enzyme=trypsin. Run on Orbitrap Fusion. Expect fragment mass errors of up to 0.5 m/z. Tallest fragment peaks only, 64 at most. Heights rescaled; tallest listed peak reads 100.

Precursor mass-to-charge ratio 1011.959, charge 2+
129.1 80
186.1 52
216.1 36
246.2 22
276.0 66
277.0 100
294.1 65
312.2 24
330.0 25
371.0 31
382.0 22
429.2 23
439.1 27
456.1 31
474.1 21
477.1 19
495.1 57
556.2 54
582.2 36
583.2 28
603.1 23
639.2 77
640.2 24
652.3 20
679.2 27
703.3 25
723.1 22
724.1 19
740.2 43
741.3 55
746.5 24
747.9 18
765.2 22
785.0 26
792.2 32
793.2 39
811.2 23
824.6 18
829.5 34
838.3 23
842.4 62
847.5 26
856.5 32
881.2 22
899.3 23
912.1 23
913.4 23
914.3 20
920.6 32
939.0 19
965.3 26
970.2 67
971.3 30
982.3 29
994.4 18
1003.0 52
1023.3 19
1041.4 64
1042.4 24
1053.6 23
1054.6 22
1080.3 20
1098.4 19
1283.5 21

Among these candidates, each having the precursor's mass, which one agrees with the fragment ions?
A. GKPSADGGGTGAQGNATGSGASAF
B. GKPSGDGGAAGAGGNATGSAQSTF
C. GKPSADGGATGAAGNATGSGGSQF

(C)

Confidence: 99%
Fragment assignments: 277.0 y2-NH3, 639.2 y7, 970.2 b12, 276.0 y2-H2O, 294.1 y2, 1041.4 b13, 842.4 b10, 495.1 y5, 741.3 b9, 556.2 b6, 1003.0 prec-H2O 2+, 186.1 b2, 740.2 y8, 793.2 b20 2+ or y9-H2O, 582.2 y6, 971.3 b12 iso1, 982.3 y11, 965.3 y11-NH3, 1042.4 b13 iso1, 640.2 y7 iso1, 811.2 y9, 899.3 b11, 1283.5 b16, 1080.3 b14-H2O, 652.3 b8-H2O, 1098.4 b14, 1023.3 b13-H2O